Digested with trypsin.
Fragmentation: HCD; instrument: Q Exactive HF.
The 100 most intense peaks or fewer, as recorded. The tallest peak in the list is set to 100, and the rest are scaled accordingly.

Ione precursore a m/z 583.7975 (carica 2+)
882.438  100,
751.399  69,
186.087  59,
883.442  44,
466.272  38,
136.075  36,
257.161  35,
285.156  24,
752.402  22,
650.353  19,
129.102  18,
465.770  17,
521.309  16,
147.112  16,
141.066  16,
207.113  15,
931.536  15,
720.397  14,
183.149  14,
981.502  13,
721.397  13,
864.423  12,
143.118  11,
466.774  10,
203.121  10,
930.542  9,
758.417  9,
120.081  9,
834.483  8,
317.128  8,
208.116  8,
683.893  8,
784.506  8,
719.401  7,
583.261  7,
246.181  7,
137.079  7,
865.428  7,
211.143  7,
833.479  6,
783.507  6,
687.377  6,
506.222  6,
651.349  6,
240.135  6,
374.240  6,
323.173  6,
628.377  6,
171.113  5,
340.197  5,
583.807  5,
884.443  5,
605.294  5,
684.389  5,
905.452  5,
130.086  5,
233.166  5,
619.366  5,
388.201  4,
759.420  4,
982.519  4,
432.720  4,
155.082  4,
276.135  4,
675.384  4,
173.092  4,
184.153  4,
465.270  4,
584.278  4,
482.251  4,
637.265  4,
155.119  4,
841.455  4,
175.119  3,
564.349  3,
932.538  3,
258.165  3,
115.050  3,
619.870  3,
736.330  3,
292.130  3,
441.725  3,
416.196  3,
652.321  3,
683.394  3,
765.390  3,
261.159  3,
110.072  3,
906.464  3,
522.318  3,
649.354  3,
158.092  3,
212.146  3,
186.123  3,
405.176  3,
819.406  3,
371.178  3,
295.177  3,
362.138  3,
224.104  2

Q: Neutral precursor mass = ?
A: Computed: 1165.580 Da. Method: (m/z − 1.00728) × 2.

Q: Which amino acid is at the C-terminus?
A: Lysine (K)

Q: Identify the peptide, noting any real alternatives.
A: GGAVMTEFQVK
Estimated probability: 99%

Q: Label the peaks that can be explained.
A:
| m/z | ion |
|---|---|
| 115.050 | b2 |
| 120.081 | imm(F) |
| 129.102 | y1-H2O |
| 130.086 | y1-NH3 |
| 143.118 | internal AV-CO |
| 147.112 | y1 |
| 158.092 | a3 |
| 171.113 | internal AV |
| 186.087 | b3 |
| 246.181 | y2 |
| 257.161 | a4 |
| 258.165 | a4 isotope |
| 276.135 | internal FQ |
| 285.156 | b4 |
| 362.138 | internal MTE |
| 374.240 | y3 |
| 388.201 | a5 |
| 405.176 | internal EFQ |
| 416.196 | b5 |
| 432.720 | y7-H2O^2 |
| 441.725 | y7^2 |
| 482.251 | y8-H2O^2 |
| 506.222 | internal TEFQ |
| 521.309 | y4 |
| 650.353 | y5 |
| 751.399 | y6 |
| 752.402 | y6 isotope |
| 864.423 | y7-H2O |
| 865.428 | y7-H2O isotope |
| 882.438 | y7 |
| 883.442 | y7 isotope |
| 884.443 | y7 2nd isotope |
| 981.502 | y8 |